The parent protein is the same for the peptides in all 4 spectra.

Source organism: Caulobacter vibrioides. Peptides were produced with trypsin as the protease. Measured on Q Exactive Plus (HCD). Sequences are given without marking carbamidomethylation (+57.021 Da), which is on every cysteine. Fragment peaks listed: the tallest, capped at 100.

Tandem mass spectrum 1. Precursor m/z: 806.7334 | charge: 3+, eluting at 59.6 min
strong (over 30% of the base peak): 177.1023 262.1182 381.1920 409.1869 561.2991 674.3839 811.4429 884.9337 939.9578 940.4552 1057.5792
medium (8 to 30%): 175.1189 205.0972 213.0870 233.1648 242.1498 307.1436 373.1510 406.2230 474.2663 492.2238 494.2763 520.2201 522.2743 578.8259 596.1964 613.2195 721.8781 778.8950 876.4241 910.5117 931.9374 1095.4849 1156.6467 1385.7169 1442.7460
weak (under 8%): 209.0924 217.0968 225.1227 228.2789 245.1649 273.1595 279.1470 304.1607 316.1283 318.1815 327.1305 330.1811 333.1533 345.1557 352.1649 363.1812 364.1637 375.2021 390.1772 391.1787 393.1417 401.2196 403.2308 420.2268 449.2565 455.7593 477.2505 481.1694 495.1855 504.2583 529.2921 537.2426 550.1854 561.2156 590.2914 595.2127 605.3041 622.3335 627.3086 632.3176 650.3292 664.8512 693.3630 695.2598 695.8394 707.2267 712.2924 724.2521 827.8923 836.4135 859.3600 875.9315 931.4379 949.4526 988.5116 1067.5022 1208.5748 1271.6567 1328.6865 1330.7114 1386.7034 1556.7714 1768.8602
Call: GFGFIQPDNGGGDVFVHISAVER
Probability: 99%
Assignments:
175.1189,y1
304.1607,y2
403.2308,y3
474.2663,y4
561.2991,y5
674.3839,y6
811.4429,y7
406.2230,y7++
910.5117,y8
455.7593,y8++
1057.5792,y9
529.2921,y9++
1156.6467,y10
578.8259,y10++
1328.6865,y12
664.8512,y12++
1385.7169,y13
693.3630,y13++
1442.7460,y14
721.8781,y14++
1556.7714,y15
778.8950,y15++
836.4135,y16++
1768.8602,y17
884.9337,y17++
205.0972,b2
262.1182,b3
409.1869,b4
522.2743,b5
650.3292,b6
827.8923,y16-NH3++
875.9315,y17-H2O++
876.4241,y17-NH3++
939.9578,y18-H2O++
940.4552,y18-NH3++
391.1787,b4-H2O
504.2583,b5-H2O
632.3176,b6-H2O
177.1023,a2
381.1920,a4
494.2763,a5
622.3335,a6
213.0870,int PD
242.1498,int IQ
318.1815,int GFI
327.1305,int PDN
352.1649,int FGF

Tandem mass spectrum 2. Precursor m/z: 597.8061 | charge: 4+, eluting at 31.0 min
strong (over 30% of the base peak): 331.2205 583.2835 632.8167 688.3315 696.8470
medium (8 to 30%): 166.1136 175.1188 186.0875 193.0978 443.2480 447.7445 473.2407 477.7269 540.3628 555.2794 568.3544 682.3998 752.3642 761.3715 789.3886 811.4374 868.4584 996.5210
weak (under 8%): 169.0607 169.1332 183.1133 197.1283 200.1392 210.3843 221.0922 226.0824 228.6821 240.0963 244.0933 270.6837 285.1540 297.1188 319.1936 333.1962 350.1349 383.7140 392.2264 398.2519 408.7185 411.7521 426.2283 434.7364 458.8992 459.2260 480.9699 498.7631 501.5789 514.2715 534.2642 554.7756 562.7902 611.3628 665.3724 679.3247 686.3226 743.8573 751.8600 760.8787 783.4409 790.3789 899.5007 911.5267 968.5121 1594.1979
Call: AGLRGLNEGQQVGYELEQDRR
Probability: 99%
Assignments:
175.1188,y1
331.2205,y2
166.1136,y2++
408.7185,y6++
473.2407,y7++
554.7756,y8++
583.2835,y9++
632.8167,y10++
696.8470,y11++
760.8787,y12++
789.3886,y13++
398.2519,b4
568.3544,b6
682.3998,b7
811.4374,b8
868.4584,b9
434.7364,b9++
996.5210,b10
498.7631,b10++
562.7902,b11++
686.3226,y5-NH3
688.3315,y11-NH3++
751.8600,y12-H2O++
752.3642,y12-NH3++
665.3724,b7-NH3
333.1962,b7-NH3++
426.2283,b9-NH3++
540.3628,a6
186.0875,int GQ
193.0978,int GY-CO
221.0922,int GY
226.0824,int NE-H2O
244.0933,int NE
285.1540,int GLN
350.1349,int GYE

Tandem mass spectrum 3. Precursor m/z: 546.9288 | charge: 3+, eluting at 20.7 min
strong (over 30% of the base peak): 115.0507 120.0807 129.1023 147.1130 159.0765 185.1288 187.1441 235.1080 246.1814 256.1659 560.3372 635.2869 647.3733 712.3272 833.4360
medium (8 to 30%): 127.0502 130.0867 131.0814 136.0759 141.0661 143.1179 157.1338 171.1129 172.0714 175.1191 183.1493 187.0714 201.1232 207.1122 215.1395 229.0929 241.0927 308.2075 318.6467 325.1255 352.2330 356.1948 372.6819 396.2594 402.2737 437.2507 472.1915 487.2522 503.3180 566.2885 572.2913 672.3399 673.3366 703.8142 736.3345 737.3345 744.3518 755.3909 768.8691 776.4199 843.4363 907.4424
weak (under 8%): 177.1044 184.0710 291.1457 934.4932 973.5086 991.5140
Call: GGGGGGFSAGTGESGTGVVK
Probability: 99%
Assignments:
147.1130,y1
246.1814,y2
402.2737,y4
503.3180,y5
560.3372,y6
647.3733,y7
776.4199,y8
833.4360,y9
934.4932,y10
991.5140,y11
115.0507,b2
172.0714,b3
229.0929,b4
129.1023,y1-H2O
130.0867,y1-NH3
973.5086,y11-H2O
487.2522,y11-H2O++
566.2885,y13-H2O++
325.1255,b6-H2O
472.1915,b7-H2O
256.1659,int GVV
120.0807,Imm-F

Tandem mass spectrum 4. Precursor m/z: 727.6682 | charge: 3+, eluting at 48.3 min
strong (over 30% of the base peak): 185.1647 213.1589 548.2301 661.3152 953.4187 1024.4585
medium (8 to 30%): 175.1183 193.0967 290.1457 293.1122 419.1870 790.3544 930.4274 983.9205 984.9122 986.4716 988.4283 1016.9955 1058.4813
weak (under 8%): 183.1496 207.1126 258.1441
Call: SGLSGLNEGDQVAYELEEDR
Probability: 99%
Assignments:
175.1183,y1
290.1457,y2
419.1870,y3
548.2301,y4
661.3152,y5
790.3544,y6
953.4187,y7
1024.4585,y8
258.1441,b3
1058.4813,b11
293.1122,int YE

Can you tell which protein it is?
Cold shock protein (cspC, D9HP82).

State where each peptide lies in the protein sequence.
SGLSGLNEGDQVAYELEEDR (37-56), GGGGGGFSAGTGESGTGVVK (95-114), GFGFIQPDNGGGDVFVHISAVER (121-143), AGLRGLNEGQQVGYELEQDRR (144-164).

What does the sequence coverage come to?
The peptides cover 84 of the 176 residues, i.e. 48%.